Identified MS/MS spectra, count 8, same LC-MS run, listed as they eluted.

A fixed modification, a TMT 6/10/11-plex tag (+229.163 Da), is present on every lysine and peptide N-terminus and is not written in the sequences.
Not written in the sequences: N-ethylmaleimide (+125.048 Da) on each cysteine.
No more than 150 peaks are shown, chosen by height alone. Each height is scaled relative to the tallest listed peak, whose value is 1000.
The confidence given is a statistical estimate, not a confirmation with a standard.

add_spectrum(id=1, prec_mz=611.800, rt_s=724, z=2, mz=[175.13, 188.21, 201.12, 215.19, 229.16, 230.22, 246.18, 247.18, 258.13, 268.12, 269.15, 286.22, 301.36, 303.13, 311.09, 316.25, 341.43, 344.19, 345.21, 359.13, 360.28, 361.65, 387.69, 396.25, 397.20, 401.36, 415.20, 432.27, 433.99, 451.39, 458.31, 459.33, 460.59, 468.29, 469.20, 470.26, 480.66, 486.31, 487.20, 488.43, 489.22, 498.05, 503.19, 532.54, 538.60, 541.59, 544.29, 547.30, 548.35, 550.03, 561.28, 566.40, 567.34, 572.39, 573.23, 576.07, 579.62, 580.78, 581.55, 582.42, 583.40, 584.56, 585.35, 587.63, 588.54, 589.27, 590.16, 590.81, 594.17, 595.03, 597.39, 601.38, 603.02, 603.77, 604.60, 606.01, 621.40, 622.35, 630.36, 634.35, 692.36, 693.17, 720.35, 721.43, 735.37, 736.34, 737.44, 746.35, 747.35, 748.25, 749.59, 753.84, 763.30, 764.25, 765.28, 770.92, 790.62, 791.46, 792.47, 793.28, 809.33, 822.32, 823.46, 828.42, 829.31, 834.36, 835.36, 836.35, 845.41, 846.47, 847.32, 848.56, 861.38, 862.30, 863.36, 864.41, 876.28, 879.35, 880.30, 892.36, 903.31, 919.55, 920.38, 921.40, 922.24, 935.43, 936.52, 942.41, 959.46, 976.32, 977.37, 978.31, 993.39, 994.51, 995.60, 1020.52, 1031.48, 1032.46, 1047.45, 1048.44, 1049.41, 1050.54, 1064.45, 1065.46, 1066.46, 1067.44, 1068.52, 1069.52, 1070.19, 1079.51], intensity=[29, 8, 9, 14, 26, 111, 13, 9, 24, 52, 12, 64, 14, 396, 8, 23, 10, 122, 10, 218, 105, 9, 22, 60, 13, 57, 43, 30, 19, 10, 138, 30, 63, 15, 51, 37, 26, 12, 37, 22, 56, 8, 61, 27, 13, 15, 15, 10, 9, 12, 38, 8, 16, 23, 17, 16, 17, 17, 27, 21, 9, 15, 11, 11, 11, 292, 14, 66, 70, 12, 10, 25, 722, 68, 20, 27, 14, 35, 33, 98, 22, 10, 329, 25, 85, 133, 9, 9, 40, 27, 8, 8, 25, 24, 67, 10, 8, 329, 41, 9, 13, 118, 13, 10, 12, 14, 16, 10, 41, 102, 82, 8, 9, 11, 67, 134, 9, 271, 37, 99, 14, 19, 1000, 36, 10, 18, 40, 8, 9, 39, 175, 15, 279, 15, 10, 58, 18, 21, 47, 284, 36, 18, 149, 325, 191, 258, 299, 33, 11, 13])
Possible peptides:
1) NGGMMAEGAR, 99%
Chemical formula: C45[13C]4H84N15[15N]O16S2
Cleavages seen: 9 of 9
Peak annotations: y1 (175.13); y2-NH3 (229.16); y3 (303.13); a1 (316.25); b1 (344.19); y4-NH3 (415.20); y4 (432.27); b3 (458.31); b3 isotope (459.33); y5 (503.19); a4 (561.28); b4-NH3 (572.39); b4 (589.27); b4 isotope (590.16); parent-H2O++ (603.02); y6 (634.35); b5 (720.35); b5 isotope (721.43); y7-H2O (747.35); y7 (765.28); b6 (791.46); b6 isotope (792.47); y8 (822.32); y8 isotope (823.46); y9 (879.35); y9 isotope (880.30); a7 (892.36); b7 (920.38); b7 isotope (921.40); b8 (977.37); b8 isotope (978.31); b9 (1048.44); b9 isotope (1049.41)

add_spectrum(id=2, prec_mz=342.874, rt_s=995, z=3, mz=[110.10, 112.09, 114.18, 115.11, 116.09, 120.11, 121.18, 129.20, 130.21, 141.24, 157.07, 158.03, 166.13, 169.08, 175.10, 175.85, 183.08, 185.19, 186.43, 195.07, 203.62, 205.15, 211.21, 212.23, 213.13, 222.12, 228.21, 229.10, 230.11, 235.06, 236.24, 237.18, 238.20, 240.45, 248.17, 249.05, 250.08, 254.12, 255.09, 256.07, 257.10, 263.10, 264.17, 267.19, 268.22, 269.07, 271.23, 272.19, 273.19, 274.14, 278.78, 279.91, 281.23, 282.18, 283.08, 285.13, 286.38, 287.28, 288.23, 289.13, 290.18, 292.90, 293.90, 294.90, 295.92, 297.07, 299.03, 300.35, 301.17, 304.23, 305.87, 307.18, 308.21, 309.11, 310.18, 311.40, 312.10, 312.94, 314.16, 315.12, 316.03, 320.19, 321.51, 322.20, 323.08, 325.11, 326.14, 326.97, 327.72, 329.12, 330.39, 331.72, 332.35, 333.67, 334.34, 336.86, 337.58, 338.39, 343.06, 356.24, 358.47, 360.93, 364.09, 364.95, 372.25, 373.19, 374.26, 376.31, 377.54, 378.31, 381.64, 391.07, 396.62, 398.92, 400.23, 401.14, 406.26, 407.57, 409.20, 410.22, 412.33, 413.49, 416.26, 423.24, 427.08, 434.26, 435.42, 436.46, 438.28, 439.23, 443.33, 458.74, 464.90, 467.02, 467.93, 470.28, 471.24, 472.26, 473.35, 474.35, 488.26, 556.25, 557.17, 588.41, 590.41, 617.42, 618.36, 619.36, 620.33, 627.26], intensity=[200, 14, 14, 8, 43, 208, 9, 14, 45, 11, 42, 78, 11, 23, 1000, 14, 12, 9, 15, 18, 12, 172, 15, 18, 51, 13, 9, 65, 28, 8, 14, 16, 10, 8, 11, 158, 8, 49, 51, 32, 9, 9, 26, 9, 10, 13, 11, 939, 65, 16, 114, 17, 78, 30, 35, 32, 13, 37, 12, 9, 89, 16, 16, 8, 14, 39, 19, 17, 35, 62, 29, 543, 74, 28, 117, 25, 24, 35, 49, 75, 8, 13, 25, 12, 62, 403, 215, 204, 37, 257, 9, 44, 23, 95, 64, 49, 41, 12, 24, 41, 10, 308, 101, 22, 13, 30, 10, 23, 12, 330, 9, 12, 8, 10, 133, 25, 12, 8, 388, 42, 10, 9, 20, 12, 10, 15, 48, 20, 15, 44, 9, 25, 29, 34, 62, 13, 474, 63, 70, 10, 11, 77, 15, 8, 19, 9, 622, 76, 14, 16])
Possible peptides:
1) AVAFHPR, 99%
Chemical formula: C45[13C]4H76N13[15N]O10
Cleavages seen: 6 of 6
Peak annotations: imm. H (110.10); imm. F (120.11); y1 (175.10); y3++ (205.15); y2 (272.19); y4++ (278.78); b1 (301.17); b4++ (310.18); y6++ (364.09); b5++ (378.31); b2 (400.23); b2 isotope (401.14); y3 (409.20); y3 isotope (410.22); b3 (471.24); b3 isotope (472.26); y4 (556.25); y4 isotope (557.17); b4 (618.36); b4 isotope (619.36)

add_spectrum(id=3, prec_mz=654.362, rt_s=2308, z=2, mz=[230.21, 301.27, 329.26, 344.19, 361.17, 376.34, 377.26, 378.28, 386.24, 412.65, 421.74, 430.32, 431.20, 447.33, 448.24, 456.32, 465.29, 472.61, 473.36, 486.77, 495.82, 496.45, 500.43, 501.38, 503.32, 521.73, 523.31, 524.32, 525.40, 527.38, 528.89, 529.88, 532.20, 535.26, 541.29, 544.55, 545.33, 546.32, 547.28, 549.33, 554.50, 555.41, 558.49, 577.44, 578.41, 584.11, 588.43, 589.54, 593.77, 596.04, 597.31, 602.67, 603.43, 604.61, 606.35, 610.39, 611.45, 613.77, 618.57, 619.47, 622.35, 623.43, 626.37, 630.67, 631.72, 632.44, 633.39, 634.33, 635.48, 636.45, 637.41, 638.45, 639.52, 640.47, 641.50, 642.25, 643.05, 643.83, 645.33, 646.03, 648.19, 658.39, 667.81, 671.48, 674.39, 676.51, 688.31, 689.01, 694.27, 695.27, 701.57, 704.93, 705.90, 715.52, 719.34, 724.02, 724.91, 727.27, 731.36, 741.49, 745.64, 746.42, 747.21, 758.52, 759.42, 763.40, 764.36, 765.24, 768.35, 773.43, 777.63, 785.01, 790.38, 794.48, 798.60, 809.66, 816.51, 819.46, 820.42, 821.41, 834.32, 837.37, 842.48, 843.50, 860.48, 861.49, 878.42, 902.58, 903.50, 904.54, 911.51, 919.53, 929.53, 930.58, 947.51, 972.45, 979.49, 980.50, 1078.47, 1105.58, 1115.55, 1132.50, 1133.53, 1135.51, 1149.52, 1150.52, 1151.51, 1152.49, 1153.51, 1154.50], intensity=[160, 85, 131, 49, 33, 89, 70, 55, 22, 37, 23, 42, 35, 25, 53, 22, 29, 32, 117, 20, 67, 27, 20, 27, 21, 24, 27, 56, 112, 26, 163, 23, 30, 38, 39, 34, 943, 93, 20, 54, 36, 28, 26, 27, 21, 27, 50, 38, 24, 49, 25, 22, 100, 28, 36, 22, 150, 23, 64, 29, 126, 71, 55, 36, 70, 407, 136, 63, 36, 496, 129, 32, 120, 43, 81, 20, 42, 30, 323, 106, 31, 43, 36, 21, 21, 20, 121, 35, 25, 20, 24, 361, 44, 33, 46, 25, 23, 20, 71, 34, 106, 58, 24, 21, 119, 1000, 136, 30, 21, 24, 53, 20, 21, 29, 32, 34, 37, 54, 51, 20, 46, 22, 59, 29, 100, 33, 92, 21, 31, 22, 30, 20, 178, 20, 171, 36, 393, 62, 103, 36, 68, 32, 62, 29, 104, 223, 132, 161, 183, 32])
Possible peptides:
1) VTDLTTSWR, 99%
Chemical formula: C55[13C]4H95N14[15N]O18
Cleavages seen: 8 of 8
Peak annotations: a1 (301.27); b1 (329.26); y2-NH3 (344.19); y2 (361.17); y3 (448.24); b3-H2O (527.38); b3 (545.33); b3 isotope (546.32); y4 (549.33); parent-H2O++ (645.33); b4 (658.39); b5 (759.42); y6 (763.40); y6 isotope (764.36); b6-H2O (842.48); b6-H2O isotope (843.50); b6 (860.48); y7 (878.42); b7-H2O (929.53); b7-H2O isotope (930.58); b7 (947.51); y8 (979.49); y8 isotope (980.50); b8-H2O (1115.55); b8 (1133.53)

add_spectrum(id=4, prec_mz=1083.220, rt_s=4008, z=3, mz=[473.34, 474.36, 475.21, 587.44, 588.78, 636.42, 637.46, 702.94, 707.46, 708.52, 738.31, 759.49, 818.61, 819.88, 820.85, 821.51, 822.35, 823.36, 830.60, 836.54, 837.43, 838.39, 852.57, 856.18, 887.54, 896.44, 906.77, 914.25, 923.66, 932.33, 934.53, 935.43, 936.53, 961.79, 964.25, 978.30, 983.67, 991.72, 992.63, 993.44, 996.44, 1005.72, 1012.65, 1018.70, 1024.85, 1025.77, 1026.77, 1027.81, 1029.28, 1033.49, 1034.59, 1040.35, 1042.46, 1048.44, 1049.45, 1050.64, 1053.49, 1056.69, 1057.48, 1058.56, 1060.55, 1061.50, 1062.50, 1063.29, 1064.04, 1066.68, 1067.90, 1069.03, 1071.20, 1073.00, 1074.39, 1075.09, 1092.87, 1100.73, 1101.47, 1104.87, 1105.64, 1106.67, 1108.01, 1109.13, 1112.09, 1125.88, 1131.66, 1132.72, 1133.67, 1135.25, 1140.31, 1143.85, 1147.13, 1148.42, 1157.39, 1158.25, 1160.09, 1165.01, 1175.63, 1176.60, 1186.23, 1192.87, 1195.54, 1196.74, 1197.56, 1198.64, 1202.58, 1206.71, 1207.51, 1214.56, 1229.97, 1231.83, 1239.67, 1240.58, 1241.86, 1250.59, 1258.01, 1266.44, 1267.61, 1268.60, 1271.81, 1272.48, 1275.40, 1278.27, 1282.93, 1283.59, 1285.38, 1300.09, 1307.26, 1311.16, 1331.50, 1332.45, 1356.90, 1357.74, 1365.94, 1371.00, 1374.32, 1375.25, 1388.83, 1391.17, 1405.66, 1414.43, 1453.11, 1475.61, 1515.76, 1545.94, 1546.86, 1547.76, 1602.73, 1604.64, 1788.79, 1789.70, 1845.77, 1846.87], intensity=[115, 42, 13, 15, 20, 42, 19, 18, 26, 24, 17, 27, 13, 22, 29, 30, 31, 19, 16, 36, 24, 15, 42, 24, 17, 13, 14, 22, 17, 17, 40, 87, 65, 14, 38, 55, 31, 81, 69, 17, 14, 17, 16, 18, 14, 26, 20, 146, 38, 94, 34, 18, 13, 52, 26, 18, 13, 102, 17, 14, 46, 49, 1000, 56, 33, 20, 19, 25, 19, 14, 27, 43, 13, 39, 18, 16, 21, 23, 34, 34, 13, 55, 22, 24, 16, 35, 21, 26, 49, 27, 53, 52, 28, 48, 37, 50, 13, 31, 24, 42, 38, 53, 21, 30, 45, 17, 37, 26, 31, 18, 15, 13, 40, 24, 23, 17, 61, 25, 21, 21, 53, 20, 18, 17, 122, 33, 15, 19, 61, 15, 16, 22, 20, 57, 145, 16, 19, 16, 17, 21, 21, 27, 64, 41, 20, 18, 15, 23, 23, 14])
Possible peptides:
1) DGGQYALVAACAAGGQGHAM[Oxidation]IVEAYPK, 99%
Chemical formula: C137[13C]8H225N35[15N]2O43S2
Cleavages seen: 11 of 26
Peak annotations: y2 (473.34); y2 isotope (474.36); y3 (636.42); y3 isotope (637.46); y4 (707.46); y5 (836.54); y5 isotope (837.43); b7 (934.53); y6 (935.43); y6 isotope (936.53); b18++ (991.72); y17-H2O++ (1027.81); b8 (1033.49); b8 isotope (1034.59); y7 (1048.44); y7 isotope (1049.45); y19++ (1108.01); b10 (1175.63); y8 (1195.54); b22++ (1206.71)

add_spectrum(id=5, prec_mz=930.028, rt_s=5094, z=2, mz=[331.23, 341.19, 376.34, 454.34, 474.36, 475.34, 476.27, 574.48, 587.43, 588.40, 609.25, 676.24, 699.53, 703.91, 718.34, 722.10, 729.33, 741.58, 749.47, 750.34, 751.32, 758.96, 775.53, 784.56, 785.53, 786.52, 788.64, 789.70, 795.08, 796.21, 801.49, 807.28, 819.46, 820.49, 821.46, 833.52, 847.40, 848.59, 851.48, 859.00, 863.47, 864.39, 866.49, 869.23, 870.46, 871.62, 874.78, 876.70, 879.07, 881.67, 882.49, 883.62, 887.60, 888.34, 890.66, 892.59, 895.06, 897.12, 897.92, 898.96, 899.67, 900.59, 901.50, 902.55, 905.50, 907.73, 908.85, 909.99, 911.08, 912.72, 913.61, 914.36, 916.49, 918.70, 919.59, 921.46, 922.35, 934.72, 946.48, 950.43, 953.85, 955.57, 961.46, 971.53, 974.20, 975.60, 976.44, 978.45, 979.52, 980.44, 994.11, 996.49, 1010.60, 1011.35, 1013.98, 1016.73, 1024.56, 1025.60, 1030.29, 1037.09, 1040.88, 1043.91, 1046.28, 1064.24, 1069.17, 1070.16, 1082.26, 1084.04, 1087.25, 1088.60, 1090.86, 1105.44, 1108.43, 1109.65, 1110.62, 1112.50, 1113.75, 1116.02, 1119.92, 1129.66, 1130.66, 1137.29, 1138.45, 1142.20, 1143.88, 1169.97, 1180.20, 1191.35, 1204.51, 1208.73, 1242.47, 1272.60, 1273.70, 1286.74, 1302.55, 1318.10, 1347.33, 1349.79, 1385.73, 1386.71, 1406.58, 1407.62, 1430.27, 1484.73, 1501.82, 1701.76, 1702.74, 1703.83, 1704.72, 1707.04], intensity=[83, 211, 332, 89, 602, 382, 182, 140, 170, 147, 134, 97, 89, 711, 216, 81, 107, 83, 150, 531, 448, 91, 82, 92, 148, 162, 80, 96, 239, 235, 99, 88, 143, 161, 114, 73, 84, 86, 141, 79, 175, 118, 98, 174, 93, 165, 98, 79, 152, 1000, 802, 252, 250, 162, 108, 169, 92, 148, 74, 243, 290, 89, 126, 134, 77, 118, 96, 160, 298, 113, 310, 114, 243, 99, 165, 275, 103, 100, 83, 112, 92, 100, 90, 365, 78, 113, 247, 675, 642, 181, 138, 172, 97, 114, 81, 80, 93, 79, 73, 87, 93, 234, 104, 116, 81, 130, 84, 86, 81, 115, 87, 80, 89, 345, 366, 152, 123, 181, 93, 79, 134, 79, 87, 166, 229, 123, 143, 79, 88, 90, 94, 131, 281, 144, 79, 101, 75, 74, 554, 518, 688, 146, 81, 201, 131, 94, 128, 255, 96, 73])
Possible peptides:
1) EDLYCPPIVVK, 99%
Chemical formula: C81[13C]8H141N15[15N]2O23S
Cleavages seen: 7 of 10
Peak annotations: a1 (331.23); y1 (376.34); b2 (474.36); y3 (574.48); b3 (587.43); b4 (750.34); y5 (784.56); y6 (881.67); b5 (978.45); y7 (1109.65); y8 (1272.60); y9 (1385.73); y9 isotope (1386.71)

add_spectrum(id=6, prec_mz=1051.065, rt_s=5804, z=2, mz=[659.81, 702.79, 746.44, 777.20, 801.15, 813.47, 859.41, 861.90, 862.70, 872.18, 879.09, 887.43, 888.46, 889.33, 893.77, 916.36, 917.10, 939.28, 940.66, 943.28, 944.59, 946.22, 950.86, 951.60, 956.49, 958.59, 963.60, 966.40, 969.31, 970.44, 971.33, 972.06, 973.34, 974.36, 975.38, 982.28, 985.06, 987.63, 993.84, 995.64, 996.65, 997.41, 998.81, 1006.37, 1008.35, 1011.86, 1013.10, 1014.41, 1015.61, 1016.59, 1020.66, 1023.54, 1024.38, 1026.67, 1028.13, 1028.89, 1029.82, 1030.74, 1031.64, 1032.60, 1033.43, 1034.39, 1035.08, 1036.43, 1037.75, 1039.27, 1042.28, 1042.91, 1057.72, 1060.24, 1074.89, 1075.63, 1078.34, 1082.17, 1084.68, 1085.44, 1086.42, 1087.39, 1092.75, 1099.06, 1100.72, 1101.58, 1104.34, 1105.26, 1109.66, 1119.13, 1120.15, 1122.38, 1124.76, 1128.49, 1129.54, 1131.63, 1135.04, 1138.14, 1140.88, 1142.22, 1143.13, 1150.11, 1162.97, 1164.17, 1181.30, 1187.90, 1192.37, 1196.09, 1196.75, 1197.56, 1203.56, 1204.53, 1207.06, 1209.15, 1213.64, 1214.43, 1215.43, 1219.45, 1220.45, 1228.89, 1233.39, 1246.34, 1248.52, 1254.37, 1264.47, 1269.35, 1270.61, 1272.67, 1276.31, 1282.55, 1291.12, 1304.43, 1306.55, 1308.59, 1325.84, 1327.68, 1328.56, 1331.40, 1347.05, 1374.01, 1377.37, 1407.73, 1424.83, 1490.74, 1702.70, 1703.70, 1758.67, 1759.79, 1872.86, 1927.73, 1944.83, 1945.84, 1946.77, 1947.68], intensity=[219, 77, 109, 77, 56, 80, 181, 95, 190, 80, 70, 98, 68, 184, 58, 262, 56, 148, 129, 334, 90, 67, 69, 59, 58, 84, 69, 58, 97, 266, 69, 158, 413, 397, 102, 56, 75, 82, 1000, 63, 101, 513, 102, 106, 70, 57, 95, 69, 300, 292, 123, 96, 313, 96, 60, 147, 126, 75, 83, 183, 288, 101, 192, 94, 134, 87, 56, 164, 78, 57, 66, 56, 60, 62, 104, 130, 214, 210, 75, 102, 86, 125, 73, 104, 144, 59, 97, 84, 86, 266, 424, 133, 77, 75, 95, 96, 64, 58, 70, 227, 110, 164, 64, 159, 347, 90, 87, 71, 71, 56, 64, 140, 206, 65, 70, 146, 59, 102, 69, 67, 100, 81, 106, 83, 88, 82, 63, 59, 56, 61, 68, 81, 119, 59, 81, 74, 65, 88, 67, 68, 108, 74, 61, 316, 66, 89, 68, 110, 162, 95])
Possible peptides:
1) LGPNYLQIPVNCPYR, 90%
Chemical formula: C94[13C]4H150N23[15N]O25S
Cleavages seen: 7 of 14
Peak annotations: y5 (777.20); a6 or y6-NH3 (859.41); b6 (887.43); b6 isotope (888.46); y7 (973.34); b7-H2O (997.41); b7 (1015.61); y8 (1086.42); b8 (1128.49); y9 (1214.43); b10-H2O (1306.55); y10 (1327.68); y11 (1490.74); y14 (1758.67)

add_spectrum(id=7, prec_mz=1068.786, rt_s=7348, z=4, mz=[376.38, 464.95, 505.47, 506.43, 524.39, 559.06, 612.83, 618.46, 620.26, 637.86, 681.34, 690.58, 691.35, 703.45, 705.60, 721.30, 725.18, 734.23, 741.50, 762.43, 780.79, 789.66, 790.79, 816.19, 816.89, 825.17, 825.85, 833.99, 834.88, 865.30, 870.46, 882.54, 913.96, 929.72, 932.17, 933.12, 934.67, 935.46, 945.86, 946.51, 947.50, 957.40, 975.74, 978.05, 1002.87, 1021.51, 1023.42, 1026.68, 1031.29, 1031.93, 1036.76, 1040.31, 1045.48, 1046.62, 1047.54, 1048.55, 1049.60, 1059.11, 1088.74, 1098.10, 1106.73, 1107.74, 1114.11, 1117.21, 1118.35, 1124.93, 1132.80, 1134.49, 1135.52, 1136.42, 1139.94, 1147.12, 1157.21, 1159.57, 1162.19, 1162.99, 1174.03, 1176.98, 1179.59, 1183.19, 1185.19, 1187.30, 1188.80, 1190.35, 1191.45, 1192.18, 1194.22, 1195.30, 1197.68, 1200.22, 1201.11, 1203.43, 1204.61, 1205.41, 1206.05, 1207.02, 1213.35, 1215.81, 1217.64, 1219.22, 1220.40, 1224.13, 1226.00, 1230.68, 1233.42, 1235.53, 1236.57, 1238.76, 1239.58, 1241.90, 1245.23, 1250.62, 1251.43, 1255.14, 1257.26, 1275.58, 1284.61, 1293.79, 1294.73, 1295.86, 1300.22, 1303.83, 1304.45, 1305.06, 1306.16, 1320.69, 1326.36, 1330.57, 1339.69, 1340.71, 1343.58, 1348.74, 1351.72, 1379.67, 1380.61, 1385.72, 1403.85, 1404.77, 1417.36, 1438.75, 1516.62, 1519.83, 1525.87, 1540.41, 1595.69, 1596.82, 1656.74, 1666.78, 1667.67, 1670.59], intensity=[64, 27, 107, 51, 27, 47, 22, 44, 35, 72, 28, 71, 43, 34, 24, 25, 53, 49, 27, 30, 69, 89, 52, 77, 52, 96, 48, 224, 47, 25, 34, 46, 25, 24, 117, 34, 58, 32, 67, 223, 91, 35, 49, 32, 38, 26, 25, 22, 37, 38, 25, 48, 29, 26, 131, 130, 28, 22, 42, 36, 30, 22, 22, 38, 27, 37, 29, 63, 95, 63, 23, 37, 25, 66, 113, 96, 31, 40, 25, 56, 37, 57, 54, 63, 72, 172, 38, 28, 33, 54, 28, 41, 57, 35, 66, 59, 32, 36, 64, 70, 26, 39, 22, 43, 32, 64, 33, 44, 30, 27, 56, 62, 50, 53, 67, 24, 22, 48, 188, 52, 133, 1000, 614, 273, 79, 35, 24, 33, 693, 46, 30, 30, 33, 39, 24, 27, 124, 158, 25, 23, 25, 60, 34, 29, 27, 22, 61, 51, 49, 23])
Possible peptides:
1) SITNSTLTSTGSSEAPVSFDGLPLEEEVMEGDGSLEK, 99%
Chemical formula: C176[13C]8H297N41[15N]2O70S
Cleavages seen: 12 of 36
Peak annotations: y1 (376.38); y2 (505.47); y5 (762.43); b15++ (833.99); b17++ (932.17); b7 (946.51); b7 isotope (947.50); b8 (1047.54); b21++ (1135.52); y19++ (1162.19); y22-H2O++ (1294.73); y22++ (1303.83); b12 (1379.67); b12 isotope (1380.61); y24++ (1403.85); y11-H2O (1404.77); b14 (1595.69); b14 isotope (1596.82); b15 (1666.78); b15 isotope (1667.67)

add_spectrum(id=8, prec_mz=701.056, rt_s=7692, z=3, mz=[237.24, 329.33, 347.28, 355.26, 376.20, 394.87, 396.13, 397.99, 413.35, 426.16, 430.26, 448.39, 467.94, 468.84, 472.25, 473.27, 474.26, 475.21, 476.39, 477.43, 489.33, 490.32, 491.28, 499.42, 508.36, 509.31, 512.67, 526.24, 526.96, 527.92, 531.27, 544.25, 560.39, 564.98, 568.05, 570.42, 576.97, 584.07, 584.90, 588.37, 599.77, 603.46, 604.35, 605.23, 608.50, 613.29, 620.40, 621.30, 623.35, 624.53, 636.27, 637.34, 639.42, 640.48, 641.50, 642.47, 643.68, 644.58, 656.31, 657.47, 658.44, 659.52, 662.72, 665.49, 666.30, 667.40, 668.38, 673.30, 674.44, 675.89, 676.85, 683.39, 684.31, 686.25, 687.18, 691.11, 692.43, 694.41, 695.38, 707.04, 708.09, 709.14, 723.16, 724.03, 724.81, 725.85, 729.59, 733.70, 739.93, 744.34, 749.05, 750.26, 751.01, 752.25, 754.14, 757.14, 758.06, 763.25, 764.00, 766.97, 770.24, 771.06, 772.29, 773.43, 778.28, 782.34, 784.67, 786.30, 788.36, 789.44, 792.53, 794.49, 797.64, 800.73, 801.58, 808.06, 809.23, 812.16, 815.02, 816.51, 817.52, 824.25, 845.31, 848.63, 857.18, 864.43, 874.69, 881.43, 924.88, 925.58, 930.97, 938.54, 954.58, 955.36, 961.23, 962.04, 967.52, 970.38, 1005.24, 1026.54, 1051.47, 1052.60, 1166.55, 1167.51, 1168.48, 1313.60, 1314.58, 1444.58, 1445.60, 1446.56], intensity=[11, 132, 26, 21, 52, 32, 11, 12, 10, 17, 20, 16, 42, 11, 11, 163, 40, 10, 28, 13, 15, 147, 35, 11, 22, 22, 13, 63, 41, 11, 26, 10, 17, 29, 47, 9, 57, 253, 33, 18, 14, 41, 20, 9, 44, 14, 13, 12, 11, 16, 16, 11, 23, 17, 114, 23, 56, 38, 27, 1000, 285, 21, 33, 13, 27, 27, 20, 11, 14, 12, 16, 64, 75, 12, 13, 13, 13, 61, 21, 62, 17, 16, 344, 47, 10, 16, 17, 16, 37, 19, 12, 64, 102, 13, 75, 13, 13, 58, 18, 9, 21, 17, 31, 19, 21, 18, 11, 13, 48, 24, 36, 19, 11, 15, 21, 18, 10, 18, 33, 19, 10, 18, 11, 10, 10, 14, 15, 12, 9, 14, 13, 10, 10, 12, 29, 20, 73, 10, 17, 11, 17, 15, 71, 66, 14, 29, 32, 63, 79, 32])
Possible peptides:
1) TSIYPFLDFMPSPK, 99%
Chemical formula: C95[13C]8H155N17[15N]2O25S
Cleavages seen: 7 of 13
Peak annotations: y4++ (329.33); y1 (376.20); y2 (473.27); y2 isotope (474.26); b3 (531.27); b8++ (584.07); y4-H2O (639.42); b9++ or y4 (657.47); a4 (666.30); b4 (694.41); b4 isotope (695.38); b10++ (723.16); y5 (788.36); y5 isotope (789.44); b12++ (815.02); b8 (1166.55); b8 isotope (1167.51); b9 (1313.60)

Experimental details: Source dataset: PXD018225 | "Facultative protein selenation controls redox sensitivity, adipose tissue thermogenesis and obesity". The sample is from Mus musculus. Digestion: trypsin. MS/MS on LTQ Orbitrap Velos, fragmentation by CID. The fragment scans are low resolution (about ±0.5 m/z).